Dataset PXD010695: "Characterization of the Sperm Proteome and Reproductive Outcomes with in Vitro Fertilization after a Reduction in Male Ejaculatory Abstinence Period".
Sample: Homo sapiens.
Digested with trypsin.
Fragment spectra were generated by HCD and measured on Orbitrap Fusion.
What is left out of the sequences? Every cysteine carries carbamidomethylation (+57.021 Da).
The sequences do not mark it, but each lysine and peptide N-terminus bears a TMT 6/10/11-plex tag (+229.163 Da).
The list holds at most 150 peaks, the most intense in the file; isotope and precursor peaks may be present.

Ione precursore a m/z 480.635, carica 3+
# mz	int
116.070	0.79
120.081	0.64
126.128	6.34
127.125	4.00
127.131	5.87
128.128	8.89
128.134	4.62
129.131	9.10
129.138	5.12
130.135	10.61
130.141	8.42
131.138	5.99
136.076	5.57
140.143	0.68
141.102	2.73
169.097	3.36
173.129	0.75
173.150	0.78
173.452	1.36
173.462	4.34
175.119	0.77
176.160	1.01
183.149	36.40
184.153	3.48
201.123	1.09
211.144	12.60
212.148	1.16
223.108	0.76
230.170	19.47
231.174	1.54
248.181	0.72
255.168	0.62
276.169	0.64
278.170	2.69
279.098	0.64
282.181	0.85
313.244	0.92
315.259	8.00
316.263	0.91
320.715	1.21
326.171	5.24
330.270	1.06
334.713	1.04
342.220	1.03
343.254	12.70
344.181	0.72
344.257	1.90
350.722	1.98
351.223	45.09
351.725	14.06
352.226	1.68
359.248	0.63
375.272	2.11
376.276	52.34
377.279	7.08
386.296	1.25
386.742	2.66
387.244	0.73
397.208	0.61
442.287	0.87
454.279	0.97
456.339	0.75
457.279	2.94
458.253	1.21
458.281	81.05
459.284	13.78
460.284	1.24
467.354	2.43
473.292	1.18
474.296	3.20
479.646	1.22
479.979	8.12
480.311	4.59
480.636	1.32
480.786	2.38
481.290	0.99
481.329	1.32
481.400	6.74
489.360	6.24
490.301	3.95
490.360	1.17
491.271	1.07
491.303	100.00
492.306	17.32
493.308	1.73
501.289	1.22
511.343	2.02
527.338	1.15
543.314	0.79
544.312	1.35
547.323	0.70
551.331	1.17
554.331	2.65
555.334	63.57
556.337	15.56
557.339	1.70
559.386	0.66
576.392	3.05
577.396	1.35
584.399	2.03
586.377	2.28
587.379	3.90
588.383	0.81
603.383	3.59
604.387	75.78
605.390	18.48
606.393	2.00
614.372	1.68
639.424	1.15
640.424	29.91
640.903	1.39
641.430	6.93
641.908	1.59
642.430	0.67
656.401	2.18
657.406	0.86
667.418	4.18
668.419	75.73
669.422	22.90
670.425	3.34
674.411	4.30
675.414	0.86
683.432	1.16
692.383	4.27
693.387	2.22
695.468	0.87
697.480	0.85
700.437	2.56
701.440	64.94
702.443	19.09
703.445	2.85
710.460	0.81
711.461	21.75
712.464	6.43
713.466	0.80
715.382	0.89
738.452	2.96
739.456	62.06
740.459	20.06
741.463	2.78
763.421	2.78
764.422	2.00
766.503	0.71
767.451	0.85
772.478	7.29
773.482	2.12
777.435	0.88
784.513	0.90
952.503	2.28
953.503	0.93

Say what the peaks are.
tag reporter at 126.128, tag reporter at 127.125, tag reporter at 127.131, tag reporter at 128.128, tag reporter at 128.134, tag reporter at 129.131, tag reporter at 129.138, tag reporter at 130.135, tag reporter at 130.141, tag reporter at 131.138, int(AP-CO) at 141.102, int(AP) at 169.097, int(PL-CO) at 183.149, int(PL-CO)+i at 184.153, int(PL) at 211.144, int(PL)+i at 212.148, whole tag at 230.170, whole tag+i at 231.174, int(PLA) at 282.181, a1 at 315.259, a1+i at 316.263, int(DPL) at 326.171, y4-H2O(2+) at 342.220, b1 at 343.254, b1+i at 344.257, y4(2+) at 351.223, y4(2+)+i at 351.725, y4(2+)+2i at 352.226, y1-NH3 at 359.248, y1 at 376.276, y1+i at 377.279, y5(2+) at 386.742, y5(2+)+i at 387.244, int(DPLA) at 397.208, b2 at 458.281, b2+i at 459.284, b2+2i at 460.284, y2-H2O at 473.292, parent(3+) at 480.636, y2 at 491.303, y2+i at 492.306, y2+2i at 493.308, a3 at 527.338, b3 at 555.334, b3+i at 556.337, b3+2i at 557.339, y3-H2O at 586.377, y3 at 604.387, y3+i at 605.390, y3+2i at 606.393, a4 at 640.424, a4+i at 641.430, a4+2i at 642.430, b4 at 668.419, b4+i at 669.422, b4+2i at 670.425, y4-H2O at 683.432, y4 at 701.440, y4+i at 702.443, y4+2i at 703.445, a5 at 711.461, a5+i at 712.464, a5+2i at 713.466, b5 at 739.456, b5+i at 740.459, b5+2i at 741.463, y5 at 772.478, y5+i at 773.482

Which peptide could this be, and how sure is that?
#1 IDPLAPLDK: near certain

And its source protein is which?
Alcohol dehydrogenase class-3 (ADH5, P11766), residues 160 to 168.

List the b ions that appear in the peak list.
b1, b2, b3, b4 and b5.

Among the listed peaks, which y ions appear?
y1, y2, y3, y4 and y5.